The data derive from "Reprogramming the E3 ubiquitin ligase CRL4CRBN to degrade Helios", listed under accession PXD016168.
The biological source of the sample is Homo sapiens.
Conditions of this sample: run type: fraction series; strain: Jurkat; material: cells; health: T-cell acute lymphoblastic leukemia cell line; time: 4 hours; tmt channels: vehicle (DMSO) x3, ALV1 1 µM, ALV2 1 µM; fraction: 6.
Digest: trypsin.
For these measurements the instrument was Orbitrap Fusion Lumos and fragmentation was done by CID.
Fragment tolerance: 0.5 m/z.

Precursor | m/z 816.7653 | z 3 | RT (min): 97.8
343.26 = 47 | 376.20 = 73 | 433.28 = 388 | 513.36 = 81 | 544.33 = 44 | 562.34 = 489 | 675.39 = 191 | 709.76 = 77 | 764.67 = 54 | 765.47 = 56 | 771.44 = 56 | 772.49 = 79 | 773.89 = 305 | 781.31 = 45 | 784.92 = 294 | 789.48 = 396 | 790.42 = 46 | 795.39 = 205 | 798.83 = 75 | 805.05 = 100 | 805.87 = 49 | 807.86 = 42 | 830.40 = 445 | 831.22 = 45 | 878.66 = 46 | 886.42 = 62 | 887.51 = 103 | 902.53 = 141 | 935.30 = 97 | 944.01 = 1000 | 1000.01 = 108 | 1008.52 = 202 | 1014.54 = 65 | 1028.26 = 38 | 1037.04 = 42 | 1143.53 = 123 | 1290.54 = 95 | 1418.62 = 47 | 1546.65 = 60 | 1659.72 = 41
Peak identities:
343.26 → b1
376.20 → y1
433.28 → y2
513.36 → b3
544.33 → y3-H2O
562.34 → y3
675.39 → y4
709.76 → b11 2+
772.49 → y5-NH3
773.89 → b12 2+
789.48 → y5
790.42 → y5 13C
830.40 → b13 2+
878.66 → b14-H2O 2+
886.42 → b7
887.51 → b14 2+
902.53 → y6
944.01 → b15 2+
1008.52 → b16 2+
1014.54 → b8
1037.04 → b17 2+
1143.53 → b9
1290.54 → b10
1418.62 → b11
1546.65 → b12
1659.72 → b13
Best candidate: [TMT6plex]-IGIGNSDQEM[Oxidation]QQLNLEGK[TMT6plex]
Chance of being right: 0.99
PTMs: a TMT 6/10/11-plex tag on the N-terminus, oxidation on M10 and a TMT 6/10/11-plex tag on K18 | Calculated monoisotopic mass: 2447.2732 Da | Error: +0.4 ppm | Matched intensity: 79% | Backbone bonds with an ion: 13 of 17 | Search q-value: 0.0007 | Protein match: Recombining binding protein suppressor of hairless (RBPJ, Q06330) | Location: 103-120 | Species: Homo sapiens | Neutral mass: 2447.274 Da | Specificity: one end was not made by the enzyme